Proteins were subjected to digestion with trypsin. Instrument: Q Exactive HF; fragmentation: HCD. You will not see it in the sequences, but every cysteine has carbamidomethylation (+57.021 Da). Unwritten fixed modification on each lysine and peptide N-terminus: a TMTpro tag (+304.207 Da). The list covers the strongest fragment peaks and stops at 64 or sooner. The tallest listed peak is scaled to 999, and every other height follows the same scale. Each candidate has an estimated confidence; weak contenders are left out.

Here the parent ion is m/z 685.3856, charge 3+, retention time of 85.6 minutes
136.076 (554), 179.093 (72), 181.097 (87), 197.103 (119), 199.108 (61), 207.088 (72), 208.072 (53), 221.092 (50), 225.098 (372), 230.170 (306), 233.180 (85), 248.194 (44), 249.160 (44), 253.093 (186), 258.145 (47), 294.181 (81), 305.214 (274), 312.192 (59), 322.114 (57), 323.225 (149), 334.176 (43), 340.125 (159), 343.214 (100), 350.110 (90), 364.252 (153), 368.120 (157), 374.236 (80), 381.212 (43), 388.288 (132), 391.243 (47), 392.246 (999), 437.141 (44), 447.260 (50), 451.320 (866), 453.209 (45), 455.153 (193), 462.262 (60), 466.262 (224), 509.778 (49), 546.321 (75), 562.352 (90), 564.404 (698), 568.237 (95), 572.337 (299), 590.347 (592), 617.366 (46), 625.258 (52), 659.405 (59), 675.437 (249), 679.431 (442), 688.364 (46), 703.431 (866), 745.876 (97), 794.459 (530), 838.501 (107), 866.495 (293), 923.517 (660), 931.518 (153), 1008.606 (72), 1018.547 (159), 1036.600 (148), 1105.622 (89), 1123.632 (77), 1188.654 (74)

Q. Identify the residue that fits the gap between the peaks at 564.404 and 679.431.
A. Subtraction gives 115.027, which matches the residue mass of aspartate (D) (115.027).

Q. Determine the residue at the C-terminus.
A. Lysine, symbol K.

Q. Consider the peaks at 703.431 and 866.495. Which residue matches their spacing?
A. Here the gap is 163.064, a match for tyrosine (Y) with its residue mass of 163.063.

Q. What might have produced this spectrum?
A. SPTLYGISHDDLK (high)

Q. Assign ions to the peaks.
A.
  392.246 b1
  703.431 b4
  451.320 y1
  564.404 y2
  923.517 b6
  590.347 b3
  136.076 imm. Y
  794.459 y4
  679.431 y3
  225.098 int SH
  572.337 b3-H2O
  866.495 b5
  305.214 tag ion
  675.437 a4
  466.262 y5++
  455.153 int SHDD
  253.093 int HD
  340.125 int SHD
  1018.547 y6
  368.120 int HDD
  364.252 a1
  931.518 y5
  1036.600 b7
  197.103 int SH-CO
  838.501 a5
  745.876 b11++
  562.352 a3
  1105.622 b8-H2O
  181.097 int PT-H2O
  294.181 int PTL-H2O
  1123.632 b8
  1188.654 y8
  1008.606 a7
  207.088 int SH-H2O
  199.108 int PT
  312.192 int PTL
  322.114 int SHD-H2O
  447.260 int LYGI
  221.092 int YG
  509.778 y6++
  258.145 int GIS
  688.364 b10++
  453.209 int ISHD
  334.176 int LYG

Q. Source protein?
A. U5 small nuclear ribonucleoprotein 200 kDa helicase (Snrnp200, Q6P4T2), residues 932 to 944.

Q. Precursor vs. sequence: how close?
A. By calculation the m/z is 685.3853, which means an error of +0.4 ppm.